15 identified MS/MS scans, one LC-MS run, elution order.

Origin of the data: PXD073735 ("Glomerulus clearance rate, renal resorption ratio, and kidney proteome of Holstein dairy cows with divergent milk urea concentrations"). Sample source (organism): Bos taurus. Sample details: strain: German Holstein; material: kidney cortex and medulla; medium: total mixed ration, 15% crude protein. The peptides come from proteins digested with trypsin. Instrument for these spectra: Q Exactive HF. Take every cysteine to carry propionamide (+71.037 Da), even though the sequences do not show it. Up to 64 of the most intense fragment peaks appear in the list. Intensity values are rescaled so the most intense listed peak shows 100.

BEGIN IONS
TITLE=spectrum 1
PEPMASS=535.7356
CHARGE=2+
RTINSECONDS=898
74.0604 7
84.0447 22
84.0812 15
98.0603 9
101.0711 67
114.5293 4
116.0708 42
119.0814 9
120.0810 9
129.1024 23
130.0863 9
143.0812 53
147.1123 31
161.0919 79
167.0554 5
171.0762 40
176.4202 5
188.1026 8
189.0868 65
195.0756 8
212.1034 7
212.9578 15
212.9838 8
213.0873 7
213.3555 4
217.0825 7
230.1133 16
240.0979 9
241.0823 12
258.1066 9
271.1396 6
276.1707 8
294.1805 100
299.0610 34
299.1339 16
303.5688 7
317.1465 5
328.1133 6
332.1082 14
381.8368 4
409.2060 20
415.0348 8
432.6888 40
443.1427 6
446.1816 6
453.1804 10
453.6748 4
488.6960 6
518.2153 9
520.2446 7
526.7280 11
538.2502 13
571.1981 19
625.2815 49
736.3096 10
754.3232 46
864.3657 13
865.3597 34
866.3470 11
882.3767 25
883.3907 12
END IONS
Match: STQESEDFK, very high, 99%
PTMs: none
Measured neutral mass: 1069.457 Da
Peak assignments: 74.0604 [immonium T], 84.0447 [immonium E-H2O], 84.0812 [immonium K-NH3], 101.0711 [immonium Q], 120.0810 [immonium F], 129.1024 [y1-H2O], 130.0863 [y1-NH3], 147.1123 [y1], 161.0919 [a2], 171.0762 [b2-H2O], 189.0868 [b2], 212.1034 [internal TQ-H2O], 217.0825 [internal ES], 230.1133 [internal TQ], 240.0979 [internal QE-H2O], 258.1066 [internal QE], 276.1707 [y2-H2O], 294.1805 [y2], 299.1339 [b3-H2O], 317.1465 [b3], 332.1082 [internal SED], 409.2060 [y3], 432.6888 [y7-H2O(2+)], 446.1816 [b4], 520.2446 [y4-H2O], 526.7280 [precursor-H2O(2+)], 538.2502 [y4], 625.2815 [y5], 736.3096 [y6-H2O], 754.3232 [y6], 864.3657 [y7-H2O], 865.3597 [y7-NH3], 882.3767 [y7]

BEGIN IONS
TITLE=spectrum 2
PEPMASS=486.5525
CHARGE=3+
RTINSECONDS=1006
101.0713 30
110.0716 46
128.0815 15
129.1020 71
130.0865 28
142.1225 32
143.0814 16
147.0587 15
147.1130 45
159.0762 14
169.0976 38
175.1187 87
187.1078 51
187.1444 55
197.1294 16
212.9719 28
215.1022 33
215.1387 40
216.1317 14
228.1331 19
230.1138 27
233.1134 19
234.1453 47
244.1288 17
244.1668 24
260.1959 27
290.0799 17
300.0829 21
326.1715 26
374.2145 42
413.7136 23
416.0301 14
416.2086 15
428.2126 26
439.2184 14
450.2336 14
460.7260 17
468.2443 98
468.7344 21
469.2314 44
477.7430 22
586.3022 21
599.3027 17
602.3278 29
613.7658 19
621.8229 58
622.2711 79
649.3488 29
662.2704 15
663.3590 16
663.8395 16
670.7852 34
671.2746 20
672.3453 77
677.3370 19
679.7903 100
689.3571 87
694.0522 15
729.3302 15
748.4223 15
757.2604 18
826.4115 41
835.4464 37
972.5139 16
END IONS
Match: VDCDQHSDIAQR, very high, 99%
PTMs: only the fixed ones
Measured neutral mass: 1456.636 Da
Peak assignments: 101.0713 [immonium Q], 110.0716 [immonium H], 175.1187 [y1], 187.1078 [a2], 215.1022 [b2], 374.2145 [y3], 413.7136 [y7(2+)], 428.2126 [internal DIAQ], 468.7344 [y8-H2O(2+)], 469.2314 [y8-NH3(2+)], 477.7430 [y8(2+)], 602.3278 [y5], 613.7658 [y10-NH3(2+)], 622.2711 [y10(2+)], 670.7852 [y11-H2O(2+)], 671.2746 [y11-NH3(2+)], 679.7903 [y11(2+)], 689.3571 [y6], 826.4115 [y7]
Another precursor seems to contribute: ITAAQHSVTGSAVSK (3+), giving 147.1130 [y1], 215.1387 [b2], 234.1453 [y2], 649.3488 [y7], 748.4223 [y8], 835.4464 [y9], 972.5139 [y10]

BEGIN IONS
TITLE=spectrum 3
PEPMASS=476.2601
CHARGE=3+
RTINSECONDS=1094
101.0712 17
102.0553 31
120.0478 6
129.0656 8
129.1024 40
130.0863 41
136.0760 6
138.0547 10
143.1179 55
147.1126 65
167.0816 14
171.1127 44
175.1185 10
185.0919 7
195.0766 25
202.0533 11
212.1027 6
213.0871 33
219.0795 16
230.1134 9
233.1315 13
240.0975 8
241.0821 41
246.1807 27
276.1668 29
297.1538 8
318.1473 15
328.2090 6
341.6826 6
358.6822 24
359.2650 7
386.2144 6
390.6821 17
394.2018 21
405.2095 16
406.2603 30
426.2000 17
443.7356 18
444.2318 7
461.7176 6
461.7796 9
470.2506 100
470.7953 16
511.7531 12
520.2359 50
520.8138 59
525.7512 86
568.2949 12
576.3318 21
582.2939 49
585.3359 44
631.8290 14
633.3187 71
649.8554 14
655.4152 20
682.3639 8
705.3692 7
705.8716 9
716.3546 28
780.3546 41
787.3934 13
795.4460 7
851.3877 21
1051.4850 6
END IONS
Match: QEETQRPAQIVK, very high, 99%
PTMs: none
Measured neutral mass: 1425.758 Da
Peak assignments: 101.0712 [a1], 102.0553 [immonium E], 129.1024 [y1-H2O], 130.0863 [y1-NH3], 147.1126 [y1], 230.1134 [a2], 240.0975 [b2-H2O], 241.0821 [b2-NH3], 246.1807 [y2], 297.1538 [internal PAQ], 328.2090 [y6(2+)], 359.2650 [y3], 386.2144 [internal TQR], 406.2603 [y7(2+)], 426.2000 [b7-H2O(2+)], 461.7176 [b8-H2O(2+)], 461.7796 [y8-NH3(2+)], 470.2506 [precursor-H2O(3+)], 520.8138 [y9(2+)], 525.7512 [b9-H2O(2+)], 576.3318 [y10-H2O(2+)], 582.2939 [b10-H2O(2+)], 585.3359 [y10(2+)], 631.8290 [b11-H2O(2+)], 649.8554 [y11(2+)], 655.4152 [y6], 1051.4850 [b9-NH3]
Another precursor seems to contribute: VAM[Oxidation]IDETR (2+), giving 171.1127 [b2], 175.1185 [y1], 276.1668 [y2], 318.1473 [b3], 405.2095 [y3], 520.2359 [y4], 633.3187 [y5], 780.3546 [y6], 851.3877 [y7]

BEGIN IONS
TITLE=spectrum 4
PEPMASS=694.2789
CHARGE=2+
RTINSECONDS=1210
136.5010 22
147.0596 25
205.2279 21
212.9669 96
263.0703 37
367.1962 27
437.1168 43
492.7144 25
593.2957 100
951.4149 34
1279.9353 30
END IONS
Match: M[Oxidation]DCQETPEGYK, high, 90%
PTMs: oxidation on M1
Measured neutral mass: 1386.543 Da
Peak assignments: 263.0703 [b2], 367.1962 [y3], 437.1168 [b3], 593.2957 [y5]

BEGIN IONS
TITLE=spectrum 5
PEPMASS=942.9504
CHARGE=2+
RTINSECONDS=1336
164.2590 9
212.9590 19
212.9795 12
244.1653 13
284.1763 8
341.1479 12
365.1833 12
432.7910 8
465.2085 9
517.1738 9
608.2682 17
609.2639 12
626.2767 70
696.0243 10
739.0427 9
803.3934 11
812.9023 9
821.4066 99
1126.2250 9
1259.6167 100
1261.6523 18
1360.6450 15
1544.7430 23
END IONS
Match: AGDPPSTPGAASTSQAASSPK, high, 90%
PTMs: none
Measured neutral mass: 1883.886 Da
Peak assignments: 244.1653 [y2], 341.1479 [b4], 608.2682 [b7-H2O], 626.2767 [b7], 812.9023 [y18-NH3(2+)], 821.4066 [y18(2+)], 1259.6167 [y14], 1360.6450 [y15], 1544.7430 [y17]

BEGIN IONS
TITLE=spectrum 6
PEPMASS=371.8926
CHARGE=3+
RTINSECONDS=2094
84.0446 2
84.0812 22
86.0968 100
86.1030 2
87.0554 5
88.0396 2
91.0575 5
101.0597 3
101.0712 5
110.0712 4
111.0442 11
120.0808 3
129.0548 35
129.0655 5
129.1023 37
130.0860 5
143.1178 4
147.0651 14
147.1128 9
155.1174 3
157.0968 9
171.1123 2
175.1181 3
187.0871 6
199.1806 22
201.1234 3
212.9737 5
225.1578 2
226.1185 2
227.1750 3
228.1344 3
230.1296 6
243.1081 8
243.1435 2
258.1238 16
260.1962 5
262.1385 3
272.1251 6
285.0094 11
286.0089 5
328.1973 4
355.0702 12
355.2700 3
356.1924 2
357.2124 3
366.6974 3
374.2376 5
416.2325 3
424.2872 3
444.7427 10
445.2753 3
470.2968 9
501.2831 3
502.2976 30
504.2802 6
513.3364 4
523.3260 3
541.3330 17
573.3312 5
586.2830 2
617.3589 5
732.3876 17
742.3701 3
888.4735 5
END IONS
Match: KLLDAAGANLK, very high, 99%
PTMs: none
Measured neutral mass: 1112.656 Da
Peak assignments: 84.0812 [immonium K-NH3], 86.0968 [immonium L/I], 87.0554 [immonium N], 88.0396 [immonium D], 129.1023 [y1-H2O], 130.0860 [y1-NH3], 147.1128 [y1], 225.1578 [b2-NH3], 243.1081 [internal GAN], 260.1962 [y2], 355.2700 [b3], 356.1924 [internal GANL], 357.2124 [y3-NH3], 374.2376 [y3], 445.2753 [y4], 470.2968 [b4], 502.2976 [y5], 513.3364 [a5], 523.3260 [b5-H2O], 541.3330 [b5], 573.3312 [y6], 742.3701 [y8-NH3]
Another precursor seems to contribute: IIGVDINKDK (3+), giving 227.1750 [b2], 262.1385 [y2], 504.2802 [y4], 617.3589 [y5], 732.3876 [y6], 888.4735 [y8]

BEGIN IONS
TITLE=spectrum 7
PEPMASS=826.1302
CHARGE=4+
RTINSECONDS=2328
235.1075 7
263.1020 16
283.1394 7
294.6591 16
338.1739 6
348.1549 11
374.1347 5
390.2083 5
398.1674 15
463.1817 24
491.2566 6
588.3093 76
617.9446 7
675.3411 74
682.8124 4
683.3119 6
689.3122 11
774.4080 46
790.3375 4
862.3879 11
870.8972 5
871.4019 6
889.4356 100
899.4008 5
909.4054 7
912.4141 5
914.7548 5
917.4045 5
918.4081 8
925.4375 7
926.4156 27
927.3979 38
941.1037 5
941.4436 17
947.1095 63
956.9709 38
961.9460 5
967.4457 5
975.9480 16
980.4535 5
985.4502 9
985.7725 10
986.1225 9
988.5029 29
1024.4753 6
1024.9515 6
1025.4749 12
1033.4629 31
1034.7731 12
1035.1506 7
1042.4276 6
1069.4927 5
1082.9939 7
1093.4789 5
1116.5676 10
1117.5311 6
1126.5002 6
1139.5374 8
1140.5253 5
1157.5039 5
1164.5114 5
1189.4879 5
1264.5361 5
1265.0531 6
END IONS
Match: AEFDPGQDTYQHPPKDSSGQQVDVSPTSQR, high, 90%
PTMs: none
Measured neutral mass: 3300.492 Da
Peak assignments: 235.1075 [internal FD-CO], 263.1020 [internal FD], 283.1394 [internal PGQ], 294.6591 [y5(2+)], 338.1739 [y6(2+)], 348.1549 [b3], 390.2083 [y3], 398.1674 [internal DPGQ], 463.1817 [b4], 491.2566 [y4], 588.3093 [y5], 675.3411 [y6], 774.4080 [y7], 889.4356 [y8], 914.7548 [y25(3+)], 947.1095 [y26(3+)], 956.9709 [y18(2+)], 985.4502 [y27(3+)], 988.5029 [y9], 1093.4789 [b20(2+)], 1116.5676 [y10], 1157.5039 [b21(2+)]

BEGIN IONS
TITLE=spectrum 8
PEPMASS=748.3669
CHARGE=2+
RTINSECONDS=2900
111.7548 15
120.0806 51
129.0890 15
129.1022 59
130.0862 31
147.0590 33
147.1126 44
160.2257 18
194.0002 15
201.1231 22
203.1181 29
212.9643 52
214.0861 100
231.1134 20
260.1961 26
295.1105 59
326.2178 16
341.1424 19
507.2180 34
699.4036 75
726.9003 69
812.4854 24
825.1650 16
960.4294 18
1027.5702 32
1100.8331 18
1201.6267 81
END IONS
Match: FM[Oxidation]CSQLPNEVLK, very high, 99%
PTMs: oxidation on M2
Measured neutral mass: 1494.719 Da
Peak assignments: 120.0806 [immonium F], 129.1022 [y1-H2O], 130.0862 [y1-NH3], 147.1126 [y1], 231.1134 [b2-CH4SO], 260.1961 [y2], 295.1105 [b2], 341.1424 [internal PNE], 699.4036 [y6], 812.4854 [y7], 1027.5702 [y9], 1201.6267 [y10]

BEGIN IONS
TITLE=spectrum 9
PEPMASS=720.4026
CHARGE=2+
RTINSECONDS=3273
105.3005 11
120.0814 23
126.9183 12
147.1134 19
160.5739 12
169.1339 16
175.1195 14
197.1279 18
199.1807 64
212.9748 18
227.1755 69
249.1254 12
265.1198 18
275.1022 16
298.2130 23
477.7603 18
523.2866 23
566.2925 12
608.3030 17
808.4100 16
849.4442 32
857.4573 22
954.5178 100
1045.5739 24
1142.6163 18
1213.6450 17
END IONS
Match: LLASTPPEEILEK, high, 90%
PTMs: none
Measured neutral mass: 1438.791 Da
Peak assignments: 147.1134 [y1], 199.1807 [a2], 227.1755 [b2], 298.2130 [b3], 477.7603 [y8(2+)], 857.4573 [y7], 954.5178 [y8], 1142.6163 [y10], 1213.6450 [y11]

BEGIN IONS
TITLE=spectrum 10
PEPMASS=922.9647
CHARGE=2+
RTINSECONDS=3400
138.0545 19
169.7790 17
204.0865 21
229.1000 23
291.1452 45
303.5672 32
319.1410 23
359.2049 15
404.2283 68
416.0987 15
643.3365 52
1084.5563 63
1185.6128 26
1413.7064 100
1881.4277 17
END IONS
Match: GGGFLPMTPTATAPEGNVK, high, 90%
PTMs: none
Measured neutral mass: 1843.915 Da
Peak assignments: 229.1000 [internal PM], 291.1452 [a4], 319.1410 [b4], 643.3365 [y6], 1084.5563 [y11], 1185.6128 [y12], 1413.7064 [y14]

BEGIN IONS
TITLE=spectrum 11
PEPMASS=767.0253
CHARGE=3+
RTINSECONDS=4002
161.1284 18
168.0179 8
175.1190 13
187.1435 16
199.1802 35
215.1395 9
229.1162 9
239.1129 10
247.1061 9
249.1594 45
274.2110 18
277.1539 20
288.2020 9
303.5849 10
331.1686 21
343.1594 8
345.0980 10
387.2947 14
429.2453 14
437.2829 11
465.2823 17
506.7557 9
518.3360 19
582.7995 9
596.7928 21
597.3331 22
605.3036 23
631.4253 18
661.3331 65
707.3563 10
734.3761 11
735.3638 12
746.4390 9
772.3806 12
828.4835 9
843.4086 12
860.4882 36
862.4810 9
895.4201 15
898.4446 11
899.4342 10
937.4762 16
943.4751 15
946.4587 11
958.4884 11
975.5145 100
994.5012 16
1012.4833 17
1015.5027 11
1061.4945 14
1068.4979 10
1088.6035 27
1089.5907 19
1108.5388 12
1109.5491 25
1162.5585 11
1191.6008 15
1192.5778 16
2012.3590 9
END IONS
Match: YLEQVHQLYDDSFPM[Oxidation]EIR, high, 90%
PTMs: oxidation on M15
Measured neutral mass: 2298.054 Da
Peak assignments: 175.1190 [y1], 249.1594 [a2], 277.1539 [b2], 288.2020 [y2], 331.1686 [y5(2+)], 597.3331 [y5-CH4SO], 661.3331 [y5], 895.4201 [y7], 898.4446 [b7], 946.4587 [y8-CH4SO], 994.5012 [b8-NH3], 1068.4979 [y17(2+)]

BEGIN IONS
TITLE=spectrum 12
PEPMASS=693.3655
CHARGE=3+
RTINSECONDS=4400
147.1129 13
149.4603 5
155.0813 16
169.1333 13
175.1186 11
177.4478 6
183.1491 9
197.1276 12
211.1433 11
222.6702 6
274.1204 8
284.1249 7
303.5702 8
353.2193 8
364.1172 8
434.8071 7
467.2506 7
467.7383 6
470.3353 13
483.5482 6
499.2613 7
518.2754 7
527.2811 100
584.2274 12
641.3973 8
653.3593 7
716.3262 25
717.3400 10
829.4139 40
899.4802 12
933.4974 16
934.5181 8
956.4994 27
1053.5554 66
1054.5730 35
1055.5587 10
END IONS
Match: SEM[Oxidation]PLAALPVPGEEGNPLLK, high, 90%
PTMs: oxidation on M3
Measured neutral mass: 2077.075 Da
Peak assignments: 147.1129 [y1], 155.0813 [internal PG], 169.1333 [internal PV-CO], 183.1491 [internal PL-CO], 197.1276 [internal PV], 211.1433 [internal PL], 284.1249 [internal PGE], 353.2193 [internal PLAA], 364.1172 [b3], 470.3353 [y4], 518.2754 [y10-H2O(2+)], 527.2811 [y10(2+)], 584.2274 [internal PGEEGN], 641.3973 [y6], 716.3262 [b7], 829.4139 [b8], 899.4802 [y8], 956.4994 [y9], 1053.5554 [y10]

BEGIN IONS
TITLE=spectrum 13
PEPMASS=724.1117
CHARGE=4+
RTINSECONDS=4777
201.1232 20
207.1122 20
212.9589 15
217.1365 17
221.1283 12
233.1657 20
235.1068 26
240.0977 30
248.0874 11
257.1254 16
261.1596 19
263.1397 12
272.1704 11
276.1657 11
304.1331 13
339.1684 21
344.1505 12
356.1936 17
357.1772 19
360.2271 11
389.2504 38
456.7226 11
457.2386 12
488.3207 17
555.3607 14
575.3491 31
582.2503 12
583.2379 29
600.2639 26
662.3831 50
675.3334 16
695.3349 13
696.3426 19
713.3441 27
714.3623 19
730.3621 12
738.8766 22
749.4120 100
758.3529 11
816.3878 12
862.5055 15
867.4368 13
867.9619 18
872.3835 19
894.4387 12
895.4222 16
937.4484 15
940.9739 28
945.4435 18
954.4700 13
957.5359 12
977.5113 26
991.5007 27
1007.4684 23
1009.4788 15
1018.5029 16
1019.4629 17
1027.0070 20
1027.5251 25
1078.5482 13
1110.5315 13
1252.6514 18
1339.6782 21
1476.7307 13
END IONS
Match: QQVEDLQATFSGIHSFQDLSSSVLTR, very high, 99%
PTMs: none
Measured neutral mass: 2892.418 Da
Peak assignments: 201.1232 [internal LS], 207.1122 [internal FS-CO], 235.1068 [internal FS], 240.0977 [b2-NH3], 257.1254 [b2], 276.1657 [y2], 339.1684 [b3-NH3], 356.1936 [b3], 357.1772 [internal QVE], 389.2504 [y3], 488.3207 [y4], 575.3491 [y5], 582.2503 [b5-H2O], 583.2379 [b5-NH3], 600.2639 [b5], 662.3831 [y6], 695.3349 [b6-H2O], 713.3441 [b6], 730.3621 [y13-NH3(2+)], 738.8766 [y13(2+)], 749.4120 [y7], 862.5055 [y8], 867.4368 [y16(2+)], 894.4387 [b8-H2O], 895.4222 [b8-NH3], 940.9739 [y17(2+)], 977.5113 [y9], 991.5007 [y18(2+)], 1007.4684 [b18-H2O(2+)], 1018.5029 [y19-NH3(2+)], 1027.0070 [y19(2+)], 1252.6514 [y11], 1339.6782 [y12], 1476.7307 [y13]

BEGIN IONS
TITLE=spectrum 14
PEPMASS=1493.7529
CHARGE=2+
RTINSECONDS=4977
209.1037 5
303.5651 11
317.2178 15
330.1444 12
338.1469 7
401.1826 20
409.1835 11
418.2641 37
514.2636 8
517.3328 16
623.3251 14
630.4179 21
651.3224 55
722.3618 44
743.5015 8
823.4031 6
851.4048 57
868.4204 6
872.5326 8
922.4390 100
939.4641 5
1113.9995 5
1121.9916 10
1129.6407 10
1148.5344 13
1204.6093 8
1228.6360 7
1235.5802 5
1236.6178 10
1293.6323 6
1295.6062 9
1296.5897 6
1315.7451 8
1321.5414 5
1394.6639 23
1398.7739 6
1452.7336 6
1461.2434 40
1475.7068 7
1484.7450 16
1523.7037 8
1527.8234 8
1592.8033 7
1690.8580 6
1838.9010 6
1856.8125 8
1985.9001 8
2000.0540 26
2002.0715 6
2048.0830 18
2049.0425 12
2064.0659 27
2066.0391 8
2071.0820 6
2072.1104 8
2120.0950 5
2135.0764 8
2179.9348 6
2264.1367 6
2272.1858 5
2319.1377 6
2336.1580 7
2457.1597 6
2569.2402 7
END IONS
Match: QFAAIHAEAPEFVEMSVEQEILVTGIK, high, 90%
PTMs: none
Measured neutral mass: 2985.491 Da
Peak assignments: 209.1037 [internal HA], 317.2178 [y3], 330.1444 [b3-NH3], 338.1469 [internal HAE], 401.1826 [b4-NH3], 409.1835 [internal HAEA], 418.2641 [y4], 514.2636 [b5-NH3], 517.3328 [y5], 630.4179 [y6], 651.3224 [b6-NH3], 722.3618 [b7-NH3], 743.5015 [y7], 851.4048 [b8-NH3], 868.4204 [b8], 872.5326 [y8], 922.4390 [b9-NH3], 939.4641 [b9], 1113.9995 [b20-NH3(2+)], 1129.6407 [y10], 1148.5344 [b11-NH3], 1228.6360 [y22(2+)], 1235.5802 [b22(2+)], 1295.6062 [b12-NH3], 1315.7451 [y12], 1394.6639 [b13-NH3], 1484.7450 [precursor-H2O(2+)], 1523.7037 [b14-NH3], 2048.0830 [y18], 2319.1377 [y21], 2569.2402 [b23]

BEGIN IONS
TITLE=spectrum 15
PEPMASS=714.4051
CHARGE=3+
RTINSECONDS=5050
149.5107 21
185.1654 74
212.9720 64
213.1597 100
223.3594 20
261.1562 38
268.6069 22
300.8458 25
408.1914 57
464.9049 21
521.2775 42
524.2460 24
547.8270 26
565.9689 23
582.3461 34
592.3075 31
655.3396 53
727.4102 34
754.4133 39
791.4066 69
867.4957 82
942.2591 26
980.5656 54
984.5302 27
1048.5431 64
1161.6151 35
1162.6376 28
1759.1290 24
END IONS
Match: LVIGGAGGELIISAVAQAIM[Oxidation]NK, high, 90%
PTMs: oxidation on M20
Measured neutral mass: 2140.193 Da
Peak assignments: 185.1654 [a2], 213.1597 [b2], 261.1562 [y2], 408.1914 [y3], 521.2775 [y4], 592.3075 [y5], 727.4102 [y7-CH4SO], 754.4133 [b9], 791.4066 [y7], 867.4957 [b10], 980.5656 [b11], 1048.5431 [y10], 1161.6151 [y11]